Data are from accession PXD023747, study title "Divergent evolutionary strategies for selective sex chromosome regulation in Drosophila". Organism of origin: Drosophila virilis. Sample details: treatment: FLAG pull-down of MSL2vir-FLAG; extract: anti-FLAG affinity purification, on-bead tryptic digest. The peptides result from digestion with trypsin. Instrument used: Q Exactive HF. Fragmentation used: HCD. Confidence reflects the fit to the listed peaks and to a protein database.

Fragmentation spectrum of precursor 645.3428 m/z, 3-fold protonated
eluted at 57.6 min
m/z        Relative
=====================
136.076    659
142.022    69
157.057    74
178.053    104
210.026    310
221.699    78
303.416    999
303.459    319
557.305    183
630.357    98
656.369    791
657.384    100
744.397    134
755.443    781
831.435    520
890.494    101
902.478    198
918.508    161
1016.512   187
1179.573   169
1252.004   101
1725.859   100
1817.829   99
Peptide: TRIADVVYNASNNELVR
ID confidence: almost certain
Alternatives: none close
PTMs: none
Molecular formula: C82H136N26O28
Calculated monoisotopic mass: 1933.0017 Da
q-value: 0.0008
From protein: 40S ribosomal protein S8 (Dvir\GJ10625, B4M5R4)
Protein's organism: Drosophila virilis
Measured neutral mass: 1933.007 Da
Annotated peaks: {"630.357": "y5", "744.397": "y6", "831.435": "y7", "902.478": "y8", "1016.512": "y9", "1179.573": "y10", "557.305": "b5", "656.369": "b6", "755.443": "b7", "918.508": "b8", "136.076": "immonium Y"}